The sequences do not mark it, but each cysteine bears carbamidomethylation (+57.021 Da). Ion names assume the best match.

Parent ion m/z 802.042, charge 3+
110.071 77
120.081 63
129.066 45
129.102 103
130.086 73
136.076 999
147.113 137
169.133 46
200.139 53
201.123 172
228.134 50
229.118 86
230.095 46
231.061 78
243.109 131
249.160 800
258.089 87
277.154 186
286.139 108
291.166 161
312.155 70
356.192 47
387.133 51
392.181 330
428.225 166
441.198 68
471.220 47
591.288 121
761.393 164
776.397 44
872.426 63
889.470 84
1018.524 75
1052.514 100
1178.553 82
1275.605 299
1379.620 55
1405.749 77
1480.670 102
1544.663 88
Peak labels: 147.113 = y1 +K; 291.166 = y3 +GS; 428.225 = y4 +H; 591.288 = y5 +Y; 761.393 = y7 +GL; 1052.514 = y9 +YQ; 1544.663 = y13; 277.154 = b2 +YI; 392.181 = b3 +D; 129.102 = y1-H2O; 130.086 = y1-NH3; 872.426 = y8-NH3; 1379.620 = y12-CH4SO; 1480.670 = y13-CH4SO; 249.160 = a2; 129.066 = internal GA; 200.139 = internal NL-CO; 201.123 = internal ID-CO; 228.134 = internal NL; 229.118 = internal ID; 243.109 = internal GAN; 286.139 = internal DIG; 356.192 = internal IGAN; 110.071 = imm(H); 136.076 = imm(Y)
Peptide candidates:
* YIDIGANLTDEM[Oxidation]YQGLYHGSK (low, 45%)
* YIDIGANLTDEM[Oxidation]YQGIYHGSK (low, 45%)
Measured neutral mass: 2403.104 Da

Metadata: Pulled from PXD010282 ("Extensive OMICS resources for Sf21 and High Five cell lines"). The study covers Spodoptera frugiperda and Trichoplusia ni. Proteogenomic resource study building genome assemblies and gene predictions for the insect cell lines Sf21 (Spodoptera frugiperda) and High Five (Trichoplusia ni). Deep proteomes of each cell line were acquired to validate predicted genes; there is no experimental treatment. Experimental condition: strain: Sf21; material: cells; extract: tryptic peptides, high pH reversed-phase prefractionated; method: MaxQuant Andromeda peak list, HCD FTMS. enzyme=trypsin. Fragments with a clear isotope pattern were recalculated as singly charged ions.